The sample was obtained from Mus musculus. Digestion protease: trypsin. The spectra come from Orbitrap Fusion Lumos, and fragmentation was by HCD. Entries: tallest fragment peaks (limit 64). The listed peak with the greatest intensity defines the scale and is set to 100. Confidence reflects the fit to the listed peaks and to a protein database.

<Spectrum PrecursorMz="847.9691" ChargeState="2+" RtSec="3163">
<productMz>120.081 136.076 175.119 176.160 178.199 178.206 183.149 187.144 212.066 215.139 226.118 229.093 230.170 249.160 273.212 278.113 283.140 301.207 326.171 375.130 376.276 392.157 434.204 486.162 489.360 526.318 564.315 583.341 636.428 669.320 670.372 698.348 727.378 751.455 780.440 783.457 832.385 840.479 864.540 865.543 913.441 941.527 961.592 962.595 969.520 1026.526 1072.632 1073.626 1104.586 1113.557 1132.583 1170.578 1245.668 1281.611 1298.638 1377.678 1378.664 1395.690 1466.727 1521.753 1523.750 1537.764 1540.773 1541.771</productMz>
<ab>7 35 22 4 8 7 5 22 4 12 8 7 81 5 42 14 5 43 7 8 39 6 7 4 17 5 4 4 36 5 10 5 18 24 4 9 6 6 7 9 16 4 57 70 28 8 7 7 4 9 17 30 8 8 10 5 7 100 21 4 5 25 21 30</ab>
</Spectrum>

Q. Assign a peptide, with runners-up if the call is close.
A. TLYNNQPIDFLK[+229.1629] [0.99]

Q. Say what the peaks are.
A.
  376.276 y1
  489.360 y2
  636.428 y3
  751.455 y4
  864.540 y5
  961.592 y6
  215.139 b2
  1072.632 y7-NH3
  187.144 a2
  326.171 int(PID)
  392.157 int(YNN)
  120.081 F immonium
  136.076 Y immonium
  230.170 whole tag
  1073.626 y7-NH3 13C

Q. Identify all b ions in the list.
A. b2.